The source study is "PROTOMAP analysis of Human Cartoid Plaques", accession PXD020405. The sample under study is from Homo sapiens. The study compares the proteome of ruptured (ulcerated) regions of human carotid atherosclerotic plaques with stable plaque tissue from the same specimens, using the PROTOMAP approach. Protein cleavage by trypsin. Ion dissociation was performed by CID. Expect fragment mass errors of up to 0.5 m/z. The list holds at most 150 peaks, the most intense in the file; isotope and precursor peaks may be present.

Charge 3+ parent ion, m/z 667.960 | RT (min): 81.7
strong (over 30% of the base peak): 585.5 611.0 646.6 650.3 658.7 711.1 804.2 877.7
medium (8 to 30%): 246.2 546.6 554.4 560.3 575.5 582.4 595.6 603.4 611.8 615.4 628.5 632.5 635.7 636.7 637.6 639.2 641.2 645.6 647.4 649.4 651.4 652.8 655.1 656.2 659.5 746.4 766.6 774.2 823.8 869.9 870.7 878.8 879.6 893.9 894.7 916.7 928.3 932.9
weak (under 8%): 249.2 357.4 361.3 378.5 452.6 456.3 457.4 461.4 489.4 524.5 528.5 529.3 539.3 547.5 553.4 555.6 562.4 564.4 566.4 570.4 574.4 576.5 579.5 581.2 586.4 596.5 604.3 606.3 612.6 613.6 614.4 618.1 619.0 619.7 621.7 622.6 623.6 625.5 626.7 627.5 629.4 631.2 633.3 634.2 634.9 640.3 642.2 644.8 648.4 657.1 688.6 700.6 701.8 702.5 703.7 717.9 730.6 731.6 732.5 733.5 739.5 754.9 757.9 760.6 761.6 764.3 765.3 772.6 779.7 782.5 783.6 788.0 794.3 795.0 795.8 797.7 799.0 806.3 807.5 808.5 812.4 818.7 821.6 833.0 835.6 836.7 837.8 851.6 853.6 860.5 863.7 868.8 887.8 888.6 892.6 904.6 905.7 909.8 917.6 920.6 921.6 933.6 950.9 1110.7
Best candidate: FTFE[Carbamidomethyl]EAAKEC[Carbamidomethyl]ENQDAR
Reliability: 0.45
Other contenders: FTFEE[Carbamidomethyl]AAKEC[Carbamidomethyl]ENQDAR (0.30); other (0.25)
Observed mass: 2000.858 Da
Interpreted peaks (first sequence): y2 +AR 246.2, y5 +NQD 603.4, y9++ 575.5, y10++ +A 611.0, y11++ +A 646.6, y13++ +E[Carbamidomethyl]E 804.2, y14++ +F 877.7, y14+++ 585.5, y15++ +T 928.3, b4 582.4, b10++ 635.7, b14-H2O++ 869.9, y12++ or b5 711.1, y5 M+1 604.3